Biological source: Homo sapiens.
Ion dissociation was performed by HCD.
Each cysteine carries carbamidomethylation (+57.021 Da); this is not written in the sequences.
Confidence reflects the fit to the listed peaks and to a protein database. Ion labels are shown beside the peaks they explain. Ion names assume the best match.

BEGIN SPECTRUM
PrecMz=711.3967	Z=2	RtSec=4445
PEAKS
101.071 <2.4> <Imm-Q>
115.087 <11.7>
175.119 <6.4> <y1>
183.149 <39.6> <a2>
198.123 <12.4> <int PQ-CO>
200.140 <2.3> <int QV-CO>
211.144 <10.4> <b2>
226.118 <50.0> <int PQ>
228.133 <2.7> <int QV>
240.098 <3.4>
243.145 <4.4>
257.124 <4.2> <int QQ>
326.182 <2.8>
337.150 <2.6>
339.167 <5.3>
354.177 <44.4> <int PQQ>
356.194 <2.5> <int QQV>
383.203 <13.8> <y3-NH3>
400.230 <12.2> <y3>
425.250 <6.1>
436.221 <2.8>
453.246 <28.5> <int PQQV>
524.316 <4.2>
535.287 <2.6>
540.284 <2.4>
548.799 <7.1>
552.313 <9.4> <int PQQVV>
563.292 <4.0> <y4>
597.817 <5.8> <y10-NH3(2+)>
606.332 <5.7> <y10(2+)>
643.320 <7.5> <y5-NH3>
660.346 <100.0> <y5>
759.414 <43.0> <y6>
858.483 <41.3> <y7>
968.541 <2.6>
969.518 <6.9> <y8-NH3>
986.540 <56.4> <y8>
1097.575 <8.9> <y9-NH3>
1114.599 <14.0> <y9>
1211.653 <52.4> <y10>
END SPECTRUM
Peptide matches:
- PIPQQVVPYPQR [99%]
Molecular formula: C66H104N18O17
Calculated mass: 1420.7827 Da
Precursor error: -2.7 ppm
Intensity explained: 91%
Bonds covered: 9 of 11
Protein match: Beta-casein (CSN2, P05814)
Position in protein: 178-189
Protein's organism: Homo sapiens
Neutral mass: 1420.779 Da
Stretches of unproven order: P1-I2, P10-Q11